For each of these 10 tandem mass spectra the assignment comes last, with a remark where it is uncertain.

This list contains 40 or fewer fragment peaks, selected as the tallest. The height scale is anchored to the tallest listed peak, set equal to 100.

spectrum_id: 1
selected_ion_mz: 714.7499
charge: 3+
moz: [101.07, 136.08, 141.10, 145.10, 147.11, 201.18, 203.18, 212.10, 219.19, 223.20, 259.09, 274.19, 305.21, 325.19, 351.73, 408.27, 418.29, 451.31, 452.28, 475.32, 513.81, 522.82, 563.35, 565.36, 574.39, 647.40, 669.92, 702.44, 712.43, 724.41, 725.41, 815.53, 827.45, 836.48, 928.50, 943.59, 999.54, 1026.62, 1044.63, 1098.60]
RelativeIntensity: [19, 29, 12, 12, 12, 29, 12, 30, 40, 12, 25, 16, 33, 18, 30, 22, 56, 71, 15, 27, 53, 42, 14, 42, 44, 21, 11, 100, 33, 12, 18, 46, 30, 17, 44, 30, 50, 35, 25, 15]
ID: [+304.2054]-LGVQLQTVATDFNK[+304.2054] (prob. 0.99)
PTMs: an iTRAQ 8-plex tag on the N-terminus and an iTRAQ 8-plex tag on K14
Calculated mass: 2141.2306 Da
Intensity explained: 58%
Protein match: Proteasome subunit beta (PHATRDRAFT_30003, B7G8Z3)
Neutral mass: 2141.228 Da
Order not shown by the fragments: none
Assigned peaks:
imm Q 101.07
whole tag 305.21
b1 418.29
y1 451.31
b2 475.32
y2 565.36
b3 574.39
b4 702.44
y3 712.43
b5 815.53
y4 827.45
y5 928.50
b6 943.59
y6 999.54
b7-H2O 1026.62
b7 1044.63
y7 1098.60

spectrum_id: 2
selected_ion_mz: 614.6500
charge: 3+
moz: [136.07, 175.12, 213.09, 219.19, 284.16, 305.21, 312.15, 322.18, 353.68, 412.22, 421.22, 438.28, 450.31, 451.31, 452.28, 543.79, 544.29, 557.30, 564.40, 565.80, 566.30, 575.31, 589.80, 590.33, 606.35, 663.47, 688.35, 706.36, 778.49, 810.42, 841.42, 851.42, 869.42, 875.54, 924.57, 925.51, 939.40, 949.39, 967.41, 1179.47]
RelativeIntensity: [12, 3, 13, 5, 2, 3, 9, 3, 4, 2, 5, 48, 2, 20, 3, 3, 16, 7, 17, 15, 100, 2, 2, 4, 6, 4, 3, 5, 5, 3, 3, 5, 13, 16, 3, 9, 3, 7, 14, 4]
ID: [+304.2054]-SSGT[+79.9663]SYPDVLK[+304.2054] (prob. 0.30); [+304.2054]-S[+79.9663]SGTSYPDVLK[+304.2054] (prob. 0.25); [+304.2054]-SS[+79.9663]GTSYPDVLK[+304.2054] (prob. 0.20); [+304.2054]-SSGTS[+79.9663]YPDVLK[+304.2054] (prob. 0.20)
The peaks do not settle the modification site.
Protein match: Serine protease 1 (PRSS1, P00760)
Neutral mass: 1840.928 Da
Assigned peaks (best match):
imm Y 136.07
internal-PD 213.09
whole tag 305.21
internal-PDV 312.15
y5++ 438.28
y1 451.31
y2 564.40
y3 663.47
b5-H3PO4 706.36
y4 778.49
b6-H3PO4 869.42
y5 875.54
a6 939.40
b6-H2O 949.39
b6 967.41
b8 1179.47

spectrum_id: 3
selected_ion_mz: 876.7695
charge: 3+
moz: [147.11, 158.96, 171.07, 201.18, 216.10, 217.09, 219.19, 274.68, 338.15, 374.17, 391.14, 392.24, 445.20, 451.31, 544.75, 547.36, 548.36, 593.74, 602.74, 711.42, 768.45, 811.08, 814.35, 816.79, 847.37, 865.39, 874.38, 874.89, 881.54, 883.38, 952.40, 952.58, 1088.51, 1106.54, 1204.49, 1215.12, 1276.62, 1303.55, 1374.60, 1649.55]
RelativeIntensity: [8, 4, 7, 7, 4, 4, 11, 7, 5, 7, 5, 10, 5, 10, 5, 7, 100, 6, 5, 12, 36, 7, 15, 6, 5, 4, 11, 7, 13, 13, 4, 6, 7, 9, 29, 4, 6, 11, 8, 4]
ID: [+304.2054]-SSS[+79.9663]PASSTDVASTNALGYPK[+304.2054] (prob. 0.80); [+304.2054]-SS[+79.9663]SPASSTDVASTNALGYPK[+304.2054] (prob. 0.15)
The peaks do not settle the modification site.
Protein match: Uncharacterized protein (PTTT1_LOCUS30973, A0A8J9X3W0)
Neutral mass: 2627.287 Da
Assigned peaks (best match):
internal-TN 216.10
y2++ 274.68
internal-ASTN 374.17
internal-SSTD 391.14
b1 392.24
y1 451.31
y2 548.36
y3 711.42
y4 768.45
b5 814.35
y5 881.54
b6-H2O 883.38
y6 952.58
b9-H3PO4 1106.54
b9 1204.49
b11-H3PO4 1276.62
b10 1303.55
b11 1374.60

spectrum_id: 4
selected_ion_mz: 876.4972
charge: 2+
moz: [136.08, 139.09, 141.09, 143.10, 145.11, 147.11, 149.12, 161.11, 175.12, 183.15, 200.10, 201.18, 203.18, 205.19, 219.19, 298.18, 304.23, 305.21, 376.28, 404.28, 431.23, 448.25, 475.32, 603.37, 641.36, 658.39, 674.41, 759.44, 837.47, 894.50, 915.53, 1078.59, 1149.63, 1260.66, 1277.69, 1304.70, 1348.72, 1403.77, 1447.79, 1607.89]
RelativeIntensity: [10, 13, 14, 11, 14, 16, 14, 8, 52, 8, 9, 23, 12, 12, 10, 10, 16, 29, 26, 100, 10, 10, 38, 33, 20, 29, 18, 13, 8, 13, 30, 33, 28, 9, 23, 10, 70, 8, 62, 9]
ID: [+304.2054]-VAQAYGVTPISSVR (prob. 0.99)
PTMs: an iTRAQ 8-plex tag on the N-terminus
Calculated mass: 1750.9884 Da
Intensity explained: 67%
Protein match: Peptidase M24 domain-containing protein (PTTT1_LOCUS14708, A0A8J9S3K0)
Neutral mass: 1750.980 Da
Order not shown by the fragments: P9-I10, S11-V13
Assigned peaks:
imm Y 136.08
y1 175.12
internal-AQ 200.10
internal-VTP 298.18
a1 376.28
b1 404.28
y4-NH3 431.23
y4 448.25
b2 475.32
b3 603.37
y6-NH3 641.36
y6 658.39
b4 674.41
y7 759.44
b5 837.47
b6 894.50
y9 915.53
y10 1078.59
y11 1149.63
y12-NH3 1260.66
y12 1277.69
y13 1348.72

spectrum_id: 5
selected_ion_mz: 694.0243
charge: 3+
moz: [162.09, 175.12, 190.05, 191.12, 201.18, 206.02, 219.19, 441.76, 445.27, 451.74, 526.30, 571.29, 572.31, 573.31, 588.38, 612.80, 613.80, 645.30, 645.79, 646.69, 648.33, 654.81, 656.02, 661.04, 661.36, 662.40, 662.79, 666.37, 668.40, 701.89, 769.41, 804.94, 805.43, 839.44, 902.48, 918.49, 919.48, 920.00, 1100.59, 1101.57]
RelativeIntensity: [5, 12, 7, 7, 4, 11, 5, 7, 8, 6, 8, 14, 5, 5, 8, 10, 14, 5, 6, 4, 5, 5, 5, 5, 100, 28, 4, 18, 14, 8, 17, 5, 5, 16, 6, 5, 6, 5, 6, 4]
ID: [+304.2054]-S[+79.9663]APPSRPTPPAGPPPNR (prob. 0.85)
PTMs: an iTRAQ 8-plex tag on the N-terminus and phosphorylation on S1
Calculated mass: 2079.0569 Da
Intensity explained: 40%
Protein match: Uncharacterized protein (PHATRDRAFT_42650, B7FP22)
Neutral mass: 2079.051 Da
Order not shown by the fragments: S1-A2, P3-T8, P10-N16
Assigned peaks:
y1 175.12
b6-H3PO4++ 441.76
b2-H3PO4 445.27
y9++ 451.74
precursor-H3PO4+++ 661.36
b12-H3PO4++ 701.89
y15++ 769.41
y8 805.43
y9 902.48

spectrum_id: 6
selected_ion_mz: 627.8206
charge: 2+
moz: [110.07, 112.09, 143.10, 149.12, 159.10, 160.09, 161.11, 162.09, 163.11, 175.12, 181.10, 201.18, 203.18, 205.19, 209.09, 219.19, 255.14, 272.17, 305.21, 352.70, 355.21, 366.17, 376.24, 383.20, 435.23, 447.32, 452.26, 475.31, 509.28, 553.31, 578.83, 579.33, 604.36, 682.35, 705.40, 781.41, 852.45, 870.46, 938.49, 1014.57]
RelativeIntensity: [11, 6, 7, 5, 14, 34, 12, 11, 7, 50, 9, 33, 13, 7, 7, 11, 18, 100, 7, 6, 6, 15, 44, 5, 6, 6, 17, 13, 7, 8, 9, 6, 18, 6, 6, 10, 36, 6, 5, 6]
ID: [+304.2054]-AVETPT[+79.9663]PR (prob. 0.99)
PTMs: an iTRAQ 8-plex tag on the N-terminus and phosphorylation on T6
Calculated mass: 1253.6324 Da
Intensity explained: 54%
Protein match: CRC domain-containing protein (PHATRDRAFT_42794, B7FPK1)
Neutral mass: 1253.627 Da
Order not shown by the fragments: P5-T6
Assigned peaks:
imm R-NH3 112.09
y1 175.12
y2-NH3 255.14
y2 272.17
whole tag 305.21
y3-H3PO4 355.21
b1 376.24
a2 447.32
y4-H3PO4 452.26
b2 475.31
y5-H3PO4 553.31
precursor-H3PO4++ 578.83
b3 604.36
y6-H3PO4 682.35
b4 705.40
y7-H3PO4 781.41

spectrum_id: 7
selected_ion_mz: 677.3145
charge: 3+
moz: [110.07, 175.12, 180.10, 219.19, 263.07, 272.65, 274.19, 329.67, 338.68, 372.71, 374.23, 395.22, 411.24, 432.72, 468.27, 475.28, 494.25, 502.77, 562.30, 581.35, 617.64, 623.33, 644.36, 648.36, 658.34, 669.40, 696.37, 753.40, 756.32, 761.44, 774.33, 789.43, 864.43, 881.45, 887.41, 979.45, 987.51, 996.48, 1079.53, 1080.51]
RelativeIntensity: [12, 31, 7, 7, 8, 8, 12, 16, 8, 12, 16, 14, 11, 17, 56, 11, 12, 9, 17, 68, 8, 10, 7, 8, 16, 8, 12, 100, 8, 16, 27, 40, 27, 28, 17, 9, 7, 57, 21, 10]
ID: [+304.2054]-S[+79.9663]TSNLM[+15.9949]DQGDIGHVR (prob. 0.90); [+304.2054]-ST[+79.9663]SNLM[+15.9949]DQGDIGHVR (prob. 0.05)
The peaks do not settle the modification site.
PTMs: an iTRAQ 8-plex tag on the N-terminus, phosphorylation on S1 and oxidation on M6
Calculated mass: 2028.9243 Da
Intensity explained: 72%
Protein match: Sulfate transporter (PHATRDRAFT_42556, B7FRQ0)
Neutral mass: 2028.922 Da
Order not shown by the fragments: S1-N4
Assigned peaks (best match):
imm H 110.07
y1 175.12
internal-M[+15.9949]D 263.07
y2 274.19
y3 411.24
y8-NH3++ 432.72
y4 468.27
b2-H3PO4 475.28
b3-H3PO4 562.30
y5 581.35
y6 696.37
y7 753.40
b4-H2O 756.32
b4 774.33
b5-H3PO4 789.43
y8-NH3 864.43
y8 881.45
b5 887.41
y9-NH3 979.45
y9 996.48

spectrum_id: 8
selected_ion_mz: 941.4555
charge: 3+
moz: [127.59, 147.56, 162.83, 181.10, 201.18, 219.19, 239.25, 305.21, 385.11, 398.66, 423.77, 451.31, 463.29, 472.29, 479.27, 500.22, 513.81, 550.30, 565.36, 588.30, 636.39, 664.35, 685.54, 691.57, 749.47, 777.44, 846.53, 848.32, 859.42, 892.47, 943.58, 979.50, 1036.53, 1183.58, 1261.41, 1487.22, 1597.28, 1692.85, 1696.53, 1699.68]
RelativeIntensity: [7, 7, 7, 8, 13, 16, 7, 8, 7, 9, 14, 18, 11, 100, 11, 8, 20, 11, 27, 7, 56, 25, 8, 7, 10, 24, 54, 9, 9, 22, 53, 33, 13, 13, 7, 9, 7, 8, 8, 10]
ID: [+304.2054]-SSANLSDGFNDGDNT[+79.9663]PPIANK[+304.2054] (prob. 0.98)
PTMs: an iTRAQ 8-plex tag on the N-terminus, phosphorylation on T15 and an iTRAQ 8-plex tag on K21
Calculated mass: 2821.3381 Da
Intensity explained: 70%
Protein match: Uncharacterized protein (PHATRDRAFT_42650, B7FP22)
Neutral mass: 2821.345 Da
Order not shown by the fragments: S1-S2, S6-D7, N10-T15
Assigned peaks:
whole tag 305.21
y5++ 423.77
y1 451.31
y6++ 472.29
b2 479.27
y7-H3PO4++ 513.81
b3 550.30
y2 565.36
y3 636.39
b4 664.35
y4 749.47
b5 777.44
y5 846.53
y6 943.58
b7 979.50
b8 1036.53
b9 1183.58

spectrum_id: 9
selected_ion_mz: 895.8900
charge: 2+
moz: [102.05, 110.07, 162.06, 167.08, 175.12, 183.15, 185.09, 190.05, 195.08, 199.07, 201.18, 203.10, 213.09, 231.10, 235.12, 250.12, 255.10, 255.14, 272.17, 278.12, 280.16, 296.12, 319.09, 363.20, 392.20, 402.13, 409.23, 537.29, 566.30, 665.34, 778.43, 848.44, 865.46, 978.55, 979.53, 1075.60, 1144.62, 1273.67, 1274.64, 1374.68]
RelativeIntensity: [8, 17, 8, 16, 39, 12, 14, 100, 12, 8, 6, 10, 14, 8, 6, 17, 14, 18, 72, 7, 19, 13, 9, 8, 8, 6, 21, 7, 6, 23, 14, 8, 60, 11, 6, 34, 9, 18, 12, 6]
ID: [+42.0106]-M[+15.9949]ETES[+79.9663]PISLQQHPR (prob. 0.90); [+42.0106]-M[+15.9949]ET[+79.9663]ESPISLQQHPR (prob. 0.05)
The peaks do not settle the modification site.
PTMs: acetylation on the N-terminus, oxidation on M1 and phosphorylation on S5
Calculated mass: 1789.7706 Da
Intensity explained: 77%
Protein match: Uncharacterized protein (PTTT1_LOCUS47226, A0A8J9TEB4)
Neutral mass: 1789.765 Da
Order not shown by the fragments: T3-S5
Assigned peaks (best match):
imm E 102.05
imm H 110.07
a1 162.06
y1 175.12
b1 190.05
internal-ET-CO 203.10
internal-ET-H2O 213.09
internal-ET 231.10
internal-HP 235.12
b2-CH4SO 255.10
y2-NH3 255.14
y2 272.17
b2 319.09
y3-NH3 392.20
b3-H2O 402.13
y3 409.23
y4 537.29
y5 665.34
y6 778.43
y7-NH3 848.44
y7 865.46
y8 978.55
y9 1075.60
y10-H3PO4 1144.62
y11-H3PO4 1273.67

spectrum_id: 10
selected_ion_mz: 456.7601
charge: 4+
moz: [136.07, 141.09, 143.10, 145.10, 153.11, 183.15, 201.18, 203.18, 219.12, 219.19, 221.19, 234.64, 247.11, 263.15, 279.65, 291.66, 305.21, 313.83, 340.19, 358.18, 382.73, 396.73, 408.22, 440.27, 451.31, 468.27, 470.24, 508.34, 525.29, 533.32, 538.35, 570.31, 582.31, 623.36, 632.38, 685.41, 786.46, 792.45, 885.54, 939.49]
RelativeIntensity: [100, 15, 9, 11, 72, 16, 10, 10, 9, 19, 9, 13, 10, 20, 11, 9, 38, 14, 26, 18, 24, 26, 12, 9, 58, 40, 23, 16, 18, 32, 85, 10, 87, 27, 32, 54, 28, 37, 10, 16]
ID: [+304.2054]-YGGPIM[+15.9949]VTFSK[+304.2054] (prob. 0.99)
PTMs: an iTRAQ 8-plex tag on the N-terminus, oxidation on M6 and an iTRAQ 8-plex tag on K11
Calculated mass: 1823.0113 Da
Intensity explained: 54%
Neutral mass: 1823.011 Da
Order not shown by the fragments: P4-I5
Assigned peaks:
imm Y 136.07
internal-M[+15.9949]V-CO 219.12
internal-M[+15.9949]V 247.11
whole tag 305.21
y1 451.31
b1 468.27
b2 525.29
y2 538.35
b3 582.31
y3 685.41
y4 786.46
b5 792.45
y5 885.54
b6 939.49

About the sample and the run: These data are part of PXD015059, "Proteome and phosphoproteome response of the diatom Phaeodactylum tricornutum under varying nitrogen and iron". The sample was taken from Phaeodactylum tricornutum. Trypsin digestion, iTRAQ 8-plex labelling, fractionation, IMAC phosphopeptide enrichment for phospho runs, LC-MS/MS on LTQ Orbitrap Velos or Velos Pro. Proteins were digested with trypsin. Acquisition was done on LTQ Orbitrap Velos.